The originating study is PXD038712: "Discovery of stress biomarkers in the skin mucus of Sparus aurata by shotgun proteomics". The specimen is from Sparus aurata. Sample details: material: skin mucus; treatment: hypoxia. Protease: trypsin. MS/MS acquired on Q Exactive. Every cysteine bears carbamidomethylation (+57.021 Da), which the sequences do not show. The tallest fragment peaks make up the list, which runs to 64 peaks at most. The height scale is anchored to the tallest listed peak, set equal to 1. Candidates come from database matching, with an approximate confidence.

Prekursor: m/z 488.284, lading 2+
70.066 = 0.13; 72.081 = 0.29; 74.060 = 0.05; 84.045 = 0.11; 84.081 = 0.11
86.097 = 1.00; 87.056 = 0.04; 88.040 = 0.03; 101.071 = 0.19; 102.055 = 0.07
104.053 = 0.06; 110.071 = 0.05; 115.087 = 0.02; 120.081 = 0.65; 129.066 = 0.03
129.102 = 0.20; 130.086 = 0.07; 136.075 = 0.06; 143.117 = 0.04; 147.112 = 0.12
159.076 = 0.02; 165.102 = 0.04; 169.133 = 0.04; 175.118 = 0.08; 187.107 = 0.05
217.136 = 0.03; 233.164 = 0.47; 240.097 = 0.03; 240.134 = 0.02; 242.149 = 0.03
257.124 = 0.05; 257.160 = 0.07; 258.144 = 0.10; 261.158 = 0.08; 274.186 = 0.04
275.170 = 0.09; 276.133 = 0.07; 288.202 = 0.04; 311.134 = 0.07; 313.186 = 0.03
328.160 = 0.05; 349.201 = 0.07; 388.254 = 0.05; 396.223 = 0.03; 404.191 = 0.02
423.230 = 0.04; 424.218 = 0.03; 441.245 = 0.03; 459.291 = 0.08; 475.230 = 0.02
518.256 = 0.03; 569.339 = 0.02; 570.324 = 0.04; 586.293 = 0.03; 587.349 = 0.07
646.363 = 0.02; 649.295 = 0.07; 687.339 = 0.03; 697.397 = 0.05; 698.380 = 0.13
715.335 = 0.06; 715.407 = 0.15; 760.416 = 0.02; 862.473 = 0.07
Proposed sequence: LFQQAIQK
P(correct): 99%
Intensity explained: 70%
Cleavages seen: 7 of 7
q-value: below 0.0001
Neutral mass: 974.553 Da
Fragment annotation: y1 (147.11); y2 (275.17); y3 (388.25); y4 (459.29); y5 (587.35); y6 (715.41); y7 (862.47); b2 (261.16); y1-H2O (129.10); y1-NH3 (130.09); y2-H2O (257.16); y2-NH3 (258.14); y5-NH3 (570.32); y6-NH3 (698.38); y7-NH3^2 (423.23); a2 (233.16); internal IQ (242.15); internal QQ (257.12); internal FQ (276.13); internal QAI (313.19); internal QQA (328.16); internal FQQ (404.19); internal QQAI (441.25); internal FQQA (475.23); imm. Q-NH3 (84.05); imm. K-NH3 (84.08); imm. L/I (86.10); imm. Q (101.07); imm. F (120.08)